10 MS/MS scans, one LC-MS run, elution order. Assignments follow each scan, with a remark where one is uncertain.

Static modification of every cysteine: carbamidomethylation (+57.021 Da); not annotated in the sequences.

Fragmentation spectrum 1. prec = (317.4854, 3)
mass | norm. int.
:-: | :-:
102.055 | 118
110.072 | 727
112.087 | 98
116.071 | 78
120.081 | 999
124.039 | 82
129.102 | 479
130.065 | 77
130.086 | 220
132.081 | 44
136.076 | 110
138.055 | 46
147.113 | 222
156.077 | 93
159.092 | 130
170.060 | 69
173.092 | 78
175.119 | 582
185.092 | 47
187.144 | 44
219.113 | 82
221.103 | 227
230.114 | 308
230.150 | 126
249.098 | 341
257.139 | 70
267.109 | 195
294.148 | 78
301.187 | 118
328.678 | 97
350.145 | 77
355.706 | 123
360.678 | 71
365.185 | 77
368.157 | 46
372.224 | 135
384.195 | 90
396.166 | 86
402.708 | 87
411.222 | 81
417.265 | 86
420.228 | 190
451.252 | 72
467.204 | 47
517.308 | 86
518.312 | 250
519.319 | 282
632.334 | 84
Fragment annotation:
120.081  immonium F
110.072  immonium H
129.102  y1-H2O+
147.113  y1+
130.086  y1-NH3+
372.224  y4-CH4SO+
230.150  y2-CH4SO+
102.055  immonium E
301.187  y3-CH4SO+
328.678  y6-CH4SO++
294.148  y2+
365.185  y3+
350.145  b3-H2O+
360.678  y6++
368.157  b3+
Leading candidate: TEHFAAM(ox)K - 85%; alternatively something unlisted - 15%

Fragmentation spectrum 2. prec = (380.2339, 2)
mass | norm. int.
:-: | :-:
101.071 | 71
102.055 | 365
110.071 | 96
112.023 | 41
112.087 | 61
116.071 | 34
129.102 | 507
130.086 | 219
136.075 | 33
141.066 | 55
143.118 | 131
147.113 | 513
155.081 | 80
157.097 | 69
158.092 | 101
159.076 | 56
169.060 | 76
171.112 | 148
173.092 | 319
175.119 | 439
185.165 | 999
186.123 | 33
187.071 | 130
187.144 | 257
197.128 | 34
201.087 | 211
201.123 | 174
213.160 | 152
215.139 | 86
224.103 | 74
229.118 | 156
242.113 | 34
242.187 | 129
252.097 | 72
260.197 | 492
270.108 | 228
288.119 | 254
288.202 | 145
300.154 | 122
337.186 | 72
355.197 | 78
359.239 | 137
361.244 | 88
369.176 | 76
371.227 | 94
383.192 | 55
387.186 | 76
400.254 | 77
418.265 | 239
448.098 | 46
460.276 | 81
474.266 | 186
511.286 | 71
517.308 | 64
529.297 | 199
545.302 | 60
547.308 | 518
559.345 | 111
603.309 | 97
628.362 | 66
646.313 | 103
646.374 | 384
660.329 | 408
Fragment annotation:
185.165  a2+
547.308  y5+
147.113  y1+
129.102  y1-H2O+
260.197  y2+
646.374  y6+
102.055  immonium E
288.119  internal EGT
418.265  y4+
270.108  internal EGT-H2O
130.086  y1-NH3+
529.297  y5-H2O+
201.123  y4-NH3++
213.160  b2+
242.187  y2-H2O+
371.227  precursor-H2O++
361.244  y3+
400.254  y4-H2O+
387.186  internal VEGT
628.362  y6-H2O+
Leading candidate: IVEGTLK - 98%

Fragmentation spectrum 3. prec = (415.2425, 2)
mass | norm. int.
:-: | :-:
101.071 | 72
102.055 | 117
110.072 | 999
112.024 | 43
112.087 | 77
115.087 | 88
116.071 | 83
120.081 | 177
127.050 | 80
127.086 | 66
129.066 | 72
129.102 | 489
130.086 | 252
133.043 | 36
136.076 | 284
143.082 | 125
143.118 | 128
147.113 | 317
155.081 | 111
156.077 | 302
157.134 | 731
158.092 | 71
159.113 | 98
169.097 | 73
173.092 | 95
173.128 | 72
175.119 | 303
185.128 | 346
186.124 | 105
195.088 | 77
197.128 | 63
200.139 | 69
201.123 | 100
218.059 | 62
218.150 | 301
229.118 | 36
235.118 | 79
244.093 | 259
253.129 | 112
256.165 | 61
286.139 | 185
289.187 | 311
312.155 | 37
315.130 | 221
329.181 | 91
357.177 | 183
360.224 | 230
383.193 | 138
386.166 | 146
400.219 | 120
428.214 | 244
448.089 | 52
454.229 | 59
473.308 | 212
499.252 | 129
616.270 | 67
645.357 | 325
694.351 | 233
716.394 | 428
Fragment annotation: -
Leading candidate: no reliable match

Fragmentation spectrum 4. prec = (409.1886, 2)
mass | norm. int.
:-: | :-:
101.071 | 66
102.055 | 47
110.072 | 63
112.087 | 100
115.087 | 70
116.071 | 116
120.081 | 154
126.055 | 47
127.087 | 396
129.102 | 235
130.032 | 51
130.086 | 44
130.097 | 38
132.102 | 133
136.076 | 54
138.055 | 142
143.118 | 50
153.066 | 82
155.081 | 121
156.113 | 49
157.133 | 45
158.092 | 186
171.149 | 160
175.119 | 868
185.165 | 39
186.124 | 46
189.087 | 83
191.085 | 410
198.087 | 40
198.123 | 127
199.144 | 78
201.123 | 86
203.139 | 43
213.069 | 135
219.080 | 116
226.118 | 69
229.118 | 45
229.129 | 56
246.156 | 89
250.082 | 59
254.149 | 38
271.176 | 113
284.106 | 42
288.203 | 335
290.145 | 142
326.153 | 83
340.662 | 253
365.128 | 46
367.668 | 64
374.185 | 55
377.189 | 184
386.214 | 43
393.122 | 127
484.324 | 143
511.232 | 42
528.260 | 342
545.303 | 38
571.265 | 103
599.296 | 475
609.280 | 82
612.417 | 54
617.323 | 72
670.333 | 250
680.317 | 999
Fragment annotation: -
Leading candidate: unknown

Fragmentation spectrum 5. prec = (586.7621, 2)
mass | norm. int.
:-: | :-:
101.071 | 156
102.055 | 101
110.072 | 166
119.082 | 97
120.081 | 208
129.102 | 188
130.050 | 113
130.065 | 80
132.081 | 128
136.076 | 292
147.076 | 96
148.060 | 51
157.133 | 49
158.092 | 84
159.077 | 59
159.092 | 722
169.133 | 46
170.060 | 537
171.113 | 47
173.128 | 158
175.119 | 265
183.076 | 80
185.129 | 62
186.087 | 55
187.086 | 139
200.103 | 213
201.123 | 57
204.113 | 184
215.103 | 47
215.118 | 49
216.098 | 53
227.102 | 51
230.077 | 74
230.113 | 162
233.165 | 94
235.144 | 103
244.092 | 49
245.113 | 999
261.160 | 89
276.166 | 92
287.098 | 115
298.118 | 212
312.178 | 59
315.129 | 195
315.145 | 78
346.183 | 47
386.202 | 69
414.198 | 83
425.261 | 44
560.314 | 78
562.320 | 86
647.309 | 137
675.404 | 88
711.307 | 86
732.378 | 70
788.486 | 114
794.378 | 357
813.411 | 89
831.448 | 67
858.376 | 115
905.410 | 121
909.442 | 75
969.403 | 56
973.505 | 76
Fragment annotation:
159.092  immonium W
794.378  y7-CH4SO+
175.119  y1+
298.118  b2-NH3+
120.081  immonium F
101.071  immonium Q
647.309  y6-CH4SO+
858.376  y7+
711.307  y6+
158.092  y1-NH3+
315.145  b2+
969.403  y8-NH3+
Leading candidate: WQFSSTM(ox)NR - 60%; alternatively something unlisted - 40%
Likely also present: DNGVLLHIHR, 2+, precursor 587.33. Ions: b2+ 230.077, b3+ 287.098, y2+ 312.178, y3+ 425.261, y4+ 562.320, y5+ 675.404, y6+ 788.486

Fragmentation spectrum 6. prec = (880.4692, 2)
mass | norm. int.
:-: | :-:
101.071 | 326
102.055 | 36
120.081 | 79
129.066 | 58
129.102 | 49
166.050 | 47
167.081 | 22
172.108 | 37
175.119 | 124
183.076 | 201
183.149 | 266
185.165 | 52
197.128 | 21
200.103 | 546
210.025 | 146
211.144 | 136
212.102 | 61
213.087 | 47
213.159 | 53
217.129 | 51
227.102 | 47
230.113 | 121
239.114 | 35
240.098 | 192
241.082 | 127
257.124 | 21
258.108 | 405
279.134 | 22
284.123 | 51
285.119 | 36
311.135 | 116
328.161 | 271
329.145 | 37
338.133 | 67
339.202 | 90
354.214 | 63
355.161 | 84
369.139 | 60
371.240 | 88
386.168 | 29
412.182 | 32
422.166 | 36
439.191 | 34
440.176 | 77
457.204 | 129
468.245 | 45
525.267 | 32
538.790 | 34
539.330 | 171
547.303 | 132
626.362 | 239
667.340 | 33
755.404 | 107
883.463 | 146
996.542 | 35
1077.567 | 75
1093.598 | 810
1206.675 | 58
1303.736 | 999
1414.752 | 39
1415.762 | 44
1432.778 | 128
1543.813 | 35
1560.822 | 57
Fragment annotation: -
Leading candidate: no confident match

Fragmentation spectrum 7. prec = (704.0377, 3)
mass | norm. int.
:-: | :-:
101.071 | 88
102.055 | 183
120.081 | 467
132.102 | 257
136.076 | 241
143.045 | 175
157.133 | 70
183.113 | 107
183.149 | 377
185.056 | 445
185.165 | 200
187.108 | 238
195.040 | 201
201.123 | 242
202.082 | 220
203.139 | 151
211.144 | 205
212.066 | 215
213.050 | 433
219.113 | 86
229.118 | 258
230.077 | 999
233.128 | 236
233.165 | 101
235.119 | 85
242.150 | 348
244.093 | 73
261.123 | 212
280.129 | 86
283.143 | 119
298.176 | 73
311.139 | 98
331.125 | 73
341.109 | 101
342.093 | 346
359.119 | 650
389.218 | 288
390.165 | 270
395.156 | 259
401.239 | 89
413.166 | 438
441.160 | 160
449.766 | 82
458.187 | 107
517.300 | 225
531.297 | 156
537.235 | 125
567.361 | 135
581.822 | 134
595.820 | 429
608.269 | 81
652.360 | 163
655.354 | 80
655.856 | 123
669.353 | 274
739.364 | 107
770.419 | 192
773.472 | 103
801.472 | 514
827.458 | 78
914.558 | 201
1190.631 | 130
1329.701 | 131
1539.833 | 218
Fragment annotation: -
Leading candidate: no reliable match

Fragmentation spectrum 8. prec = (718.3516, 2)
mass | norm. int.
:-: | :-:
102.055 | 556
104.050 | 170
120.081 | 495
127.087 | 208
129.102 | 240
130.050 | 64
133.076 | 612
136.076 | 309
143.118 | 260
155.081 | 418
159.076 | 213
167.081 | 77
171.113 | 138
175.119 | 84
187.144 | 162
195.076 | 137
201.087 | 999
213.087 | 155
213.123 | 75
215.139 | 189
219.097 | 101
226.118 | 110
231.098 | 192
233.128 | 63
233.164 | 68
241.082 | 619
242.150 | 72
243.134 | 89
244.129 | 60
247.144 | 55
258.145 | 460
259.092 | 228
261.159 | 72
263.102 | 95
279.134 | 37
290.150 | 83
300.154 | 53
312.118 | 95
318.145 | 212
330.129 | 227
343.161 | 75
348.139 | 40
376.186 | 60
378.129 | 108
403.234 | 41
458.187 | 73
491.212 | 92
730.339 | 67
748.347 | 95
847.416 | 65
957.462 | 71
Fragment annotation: -
Leading candidate: no peptide assigned

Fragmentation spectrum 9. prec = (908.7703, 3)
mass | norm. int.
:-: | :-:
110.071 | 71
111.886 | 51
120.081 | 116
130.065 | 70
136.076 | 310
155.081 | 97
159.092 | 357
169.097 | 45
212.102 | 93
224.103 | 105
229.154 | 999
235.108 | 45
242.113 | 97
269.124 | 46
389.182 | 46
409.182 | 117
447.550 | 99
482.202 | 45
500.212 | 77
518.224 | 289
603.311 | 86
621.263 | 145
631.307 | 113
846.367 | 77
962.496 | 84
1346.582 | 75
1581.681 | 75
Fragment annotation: -
Leading candidate: unidentified

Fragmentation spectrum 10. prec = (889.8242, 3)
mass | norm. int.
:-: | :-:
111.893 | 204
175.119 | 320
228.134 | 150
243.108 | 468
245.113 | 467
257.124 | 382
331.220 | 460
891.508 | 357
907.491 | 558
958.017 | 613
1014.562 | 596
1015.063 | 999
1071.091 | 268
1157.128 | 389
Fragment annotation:
1015.063  y22++ isotope
958.017  y21++
1014.562  y22++
907.491  y20++
243.108  b3+
331.220  y2+
175.119  y1+
228.134  internal NL
Leading candidate: GANLGNILTGTAVGAAAAAVISGLTGDRR - 90%

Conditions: The sample is from Synechococcus elongatus PCC 7942 = FACHB-805. Isolated thylakoid membranes digested in-solution with trypsin (Rapigest, ammonium bicarbonate), C18 StageTip desalting; nanoLC-MS/MS on a Q Exactive in data-dependent top-10 mode; label-free quantification in Progenesis QI. Experimental condition: strain: PCC 7942; material: isolated thylakoid membranes; genotype: wild type; medium: BG11; treatment: growth light (40 µmol photons m-2 s-1); time: 14 days. The peptides result from digestion with trypsin. Data were collected on Q Exactive.